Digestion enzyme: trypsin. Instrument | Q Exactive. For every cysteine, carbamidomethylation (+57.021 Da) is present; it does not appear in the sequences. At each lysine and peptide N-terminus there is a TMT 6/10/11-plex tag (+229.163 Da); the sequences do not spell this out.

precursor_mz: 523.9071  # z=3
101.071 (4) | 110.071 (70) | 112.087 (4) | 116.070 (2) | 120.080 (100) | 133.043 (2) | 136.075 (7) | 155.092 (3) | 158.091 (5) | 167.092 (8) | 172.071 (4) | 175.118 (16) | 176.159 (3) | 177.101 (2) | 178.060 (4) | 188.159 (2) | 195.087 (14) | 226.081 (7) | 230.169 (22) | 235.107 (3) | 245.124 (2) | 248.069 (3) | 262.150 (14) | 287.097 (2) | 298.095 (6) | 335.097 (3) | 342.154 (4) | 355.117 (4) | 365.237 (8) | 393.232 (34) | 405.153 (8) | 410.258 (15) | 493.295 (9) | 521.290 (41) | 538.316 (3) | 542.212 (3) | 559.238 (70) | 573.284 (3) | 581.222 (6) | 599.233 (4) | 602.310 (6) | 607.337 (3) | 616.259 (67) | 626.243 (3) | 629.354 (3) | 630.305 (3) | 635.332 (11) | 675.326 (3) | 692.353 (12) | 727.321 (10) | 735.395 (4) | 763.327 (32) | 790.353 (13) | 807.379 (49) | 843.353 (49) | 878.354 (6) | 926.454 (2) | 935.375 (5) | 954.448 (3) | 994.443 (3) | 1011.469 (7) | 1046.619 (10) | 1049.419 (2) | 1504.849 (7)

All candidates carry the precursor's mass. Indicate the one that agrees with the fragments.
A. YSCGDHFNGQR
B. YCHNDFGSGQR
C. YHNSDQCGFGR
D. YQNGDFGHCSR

Best fit: D
Matched b and y fragment ions: 2 for A, 2 for B, 2 for C and 15 for D.

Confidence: 0.99
Labelled peaks: 101.071 -> Imm-Q, 110.071 -> Imm-H, 112.087 -> Imm-R-17, 120.080 -> Imm-F, 133.043 -> Imm-C(cam), 136.075 -> Imm-Y, 158.091 -> y1-17, 167.092 -> int. GH-28, 172.071 -> int. NG, 175.118 -> y1, 195.087 -> int. GH, 230.169 -> cleaved tag, 245.124 -> y2-17, 248.069 -> int. CS, 262.150 -> y2, 287.097 -> int. NGD, 298.095 -> int. HC, 342.154 -> int. FGH, 355.117 -> int. GHC, 365.237 -> a1, 393.232 -> b1, 405.153 -> y3-17, 493.295 -> a2, 521.290 -> b2, 542.212 -> y4-17, 559.238 -> y4, 599.233 -> y5-17, 607.337 -> a3, 616.259 -> y5, 635.332 -> b3, 675.326 -> b4-17, 692.353 -> b4, 763.327 -> y6, 790.353 -> b5-17, 807.379 -> b5, 878.354 -> y7, 926.454 -> a6, 935.375 -> y8, 954.448 -> b6, 994.443 -> b7-17, 1011.469 -> b7, 1049.419 -> y9